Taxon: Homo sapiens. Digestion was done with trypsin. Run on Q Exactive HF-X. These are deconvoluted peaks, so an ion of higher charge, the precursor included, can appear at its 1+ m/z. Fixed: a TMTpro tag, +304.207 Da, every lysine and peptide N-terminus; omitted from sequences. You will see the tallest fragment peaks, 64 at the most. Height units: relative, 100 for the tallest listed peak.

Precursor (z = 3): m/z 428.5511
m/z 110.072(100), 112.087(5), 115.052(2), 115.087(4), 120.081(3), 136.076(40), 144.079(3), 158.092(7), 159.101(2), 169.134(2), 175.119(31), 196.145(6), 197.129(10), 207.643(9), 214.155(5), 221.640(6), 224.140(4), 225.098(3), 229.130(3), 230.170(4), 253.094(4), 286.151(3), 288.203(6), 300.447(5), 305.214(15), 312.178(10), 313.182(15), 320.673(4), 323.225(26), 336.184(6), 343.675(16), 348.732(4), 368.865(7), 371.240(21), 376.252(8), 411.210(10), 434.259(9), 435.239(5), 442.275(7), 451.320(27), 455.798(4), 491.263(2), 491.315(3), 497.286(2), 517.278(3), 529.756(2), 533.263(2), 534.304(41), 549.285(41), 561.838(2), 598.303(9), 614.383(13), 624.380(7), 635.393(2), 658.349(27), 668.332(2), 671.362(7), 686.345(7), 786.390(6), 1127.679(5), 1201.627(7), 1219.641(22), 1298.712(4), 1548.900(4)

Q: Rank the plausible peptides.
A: EDHYM[Oxidation]LR
Estimated probability: 99%
Alternatives: n/a

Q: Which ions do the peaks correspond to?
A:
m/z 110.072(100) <imm. H>, 112.087(5) <imm. R-NH3>, 115.052(2) <n/a>, 115.087(4) <n/a>, 120.081(3) <n/a>, 136.076(40) <imm. Y>, 144.079(3) <n/a>, 158.092(7) <y1-NH3>, 159.101(2) <n/a>, 169.134(2) <n/a>, 175.119(31) <y1>, 196.145(6) <n/a>, 197.129(10) <n/a>, 207.643(9) <n/a>, 214.155(5) <n/a>, 221.640(6) <n/a>, 224.140(4) <n/a>, 225.098(3) <int DH-CO>, 229.130(3) <n/a>, 230.170(4) <n/a>, 253.094(4) <int DH>, 286.151(3) <n/a>, 288.203(6) <y2>, 300.447(5) <n/a>, 305.214(15) <cleaved tag>, 312.178(10) <n/a>, 313.182(15) <n/a>, 320.673(4) <n/a>, 323.225(26) <n/a>, 336.184(6) <n/a>, 343.675(16) <b3++>, 348.732(4) <n/a>, 368.865(7) <n/a>, 371.240(21) <y3-CH4SO>, 376.252(8) <n/a>, 411.210(10) <n/a>, 434.259(9) <b1>, 435.239(5) <y3>, 442.275(7) <n/a>, 451.320(27) <n/a>, 455.798(4) <n/a>, 491.263(2) <n/a>, 491.315(3) <n/a>, 497.286(2) <n/a>, 517.278(3) <n/a>, 529.756(2) <n/a>, 533.263(2) <n/a>, 534.304(41) <y4-CH4SO>, 549.285(41) <b2>, 561.838(2) <n/a>, 598.303(9) <y4>, 614.383(13) <n/a>, 624.380(7) <n/a>, 635.393(2) <n/a>, 658.349(27) <a3>, 668.332(2) <b3-H2O>, 671.362(7) <y5-CH4SO>, 686.345(7) <b3>, 786.390(6) <y6-CH4SO>, 1127.679(5) <n/a>, 1201.627(7) <n/a>, 1219.641(22) <n/a>, 1298.712(4) <n/a>, 1548.900(4) <n/a>

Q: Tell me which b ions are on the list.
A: b1, b2 and b3.

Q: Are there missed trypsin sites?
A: No missed sites.

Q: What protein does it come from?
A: Integrin beta-4 (ITGB4, P16144), residues 759 to 765.

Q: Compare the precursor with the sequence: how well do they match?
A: The expected m/z is 428.5506, making the error +1.1 ppm.